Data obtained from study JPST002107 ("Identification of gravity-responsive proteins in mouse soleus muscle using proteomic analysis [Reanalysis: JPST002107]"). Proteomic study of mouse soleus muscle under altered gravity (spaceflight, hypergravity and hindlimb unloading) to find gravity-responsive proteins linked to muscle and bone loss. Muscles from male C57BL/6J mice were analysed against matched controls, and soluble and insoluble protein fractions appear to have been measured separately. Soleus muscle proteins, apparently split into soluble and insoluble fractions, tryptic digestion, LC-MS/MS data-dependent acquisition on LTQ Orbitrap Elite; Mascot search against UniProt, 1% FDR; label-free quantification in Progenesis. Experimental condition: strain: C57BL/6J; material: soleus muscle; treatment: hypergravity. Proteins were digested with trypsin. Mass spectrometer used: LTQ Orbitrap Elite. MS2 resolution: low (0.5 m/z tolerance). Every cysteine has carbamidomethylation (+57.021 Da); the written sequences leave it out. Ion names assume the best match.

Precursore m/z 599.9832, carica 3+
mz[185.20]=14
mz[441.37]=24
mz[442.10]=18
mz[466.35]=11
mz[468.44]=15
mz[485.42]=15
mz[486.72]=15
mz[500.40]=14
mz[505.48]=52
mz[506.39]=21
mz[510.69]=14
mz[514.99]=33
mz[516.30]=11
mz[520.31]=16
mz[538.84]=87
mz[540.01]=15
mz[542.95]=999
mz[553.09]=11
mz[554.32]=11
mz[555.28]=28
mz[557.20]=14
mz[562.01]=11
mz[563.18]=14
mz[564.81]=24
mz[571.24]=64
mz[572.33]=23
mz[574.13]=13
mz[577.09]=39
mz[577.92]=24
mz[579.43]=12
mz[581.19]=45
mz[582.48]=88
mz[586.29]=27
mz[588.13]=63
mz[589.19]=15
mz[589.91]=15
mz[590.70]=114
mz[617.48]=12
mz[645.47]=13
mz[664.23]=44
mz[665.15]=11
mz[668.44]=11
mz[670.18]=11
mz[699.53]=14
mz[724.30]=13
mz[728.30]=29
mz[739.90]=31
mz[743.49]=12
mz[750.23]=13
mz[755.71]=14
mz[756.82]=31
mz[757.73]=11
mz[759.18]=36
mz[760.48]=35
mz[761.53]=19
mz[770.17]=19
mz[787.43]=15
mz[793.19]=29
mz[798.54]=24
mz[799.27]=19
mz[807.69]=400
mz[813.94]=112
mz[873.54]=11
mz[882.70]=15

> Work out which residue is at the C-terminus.
Arginine, i.e. R.

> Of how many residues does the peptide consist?
Residue count: 16.

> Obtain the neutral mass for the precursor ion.
Using (m/z − 1.00728) × 3, the mass is 1796.928 Da.

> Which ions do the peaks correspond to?
760.48 y6
759.18 y13++
807.69 y14++ +P
538.84 y14+++
798.54 y14-H2O++
761.53 y6 iso1

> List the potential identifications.
SPPSVKQNSLDEDLIR (prob. 99%)